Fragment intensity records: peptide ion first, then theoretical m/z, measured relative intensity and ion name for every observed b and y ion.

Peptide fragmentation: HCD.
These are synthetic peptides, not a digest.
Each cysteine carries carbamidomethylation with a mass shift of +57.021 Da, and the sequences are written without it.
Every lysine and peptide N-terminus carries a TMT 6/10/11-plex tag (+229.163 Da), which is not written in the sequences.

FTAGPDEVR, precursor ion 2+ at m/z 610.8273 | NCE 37
175.119 | 620 = y1
274.187 | 980 = y2
377.239 | 370 = b1
403.230 | 620 = y3
478.286 | 350 = b2
518.257 | 20 = y4
549.323 | 410 = b3
606.345 | 700 = b4
615.310 | 90 = y5
672.331 | 190 = y6
743.368 | 260 = y7
818.425 | 1000 = b6
844.416 | 460 = y8
947.467 | 700 = b7
1046.536 | 170 = b8

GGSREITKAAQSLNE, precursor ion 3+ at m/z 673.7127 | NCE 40
148.060 | 591 = y1
262.103 | 1000 = y2
287.192 | 182 = b1
294.177 | 409 = b4^2
344.213 | 136 = b2
358.698 | 273 = b5^2
375.187 | 45 = y3
431.245 | 136 = b3
465.764 | 45 = b7^2
587.346 | 591 = b4
644.393 | 182 = b8^2
652.375 | 45 = y10^2
679.911 | 318 = b9^2
715.430 | 500 = b10^2
779.459 | 636 = b11^2
822.975 | 636 = b12^2
829.473 | 91 = b6
879.517 | 91 = b13^2
930.521 | 91 = b7

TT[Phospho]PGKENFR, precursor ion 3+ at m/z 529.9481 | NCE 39
175.119 | 160 = y1
322.187 | 30 = y2
331.218 | 50 = b1
436.230 | 80 = y3
461.769 | 20 = y5^2
490.280 | 30 = y6^2
512.232 | 40 = b2
538.806 | 1000 = y7^2
565.273 | 20 = y4
576.807 | 10 = b6^2
633.828 | 20 = b7^2
1076.605 | 10 = y7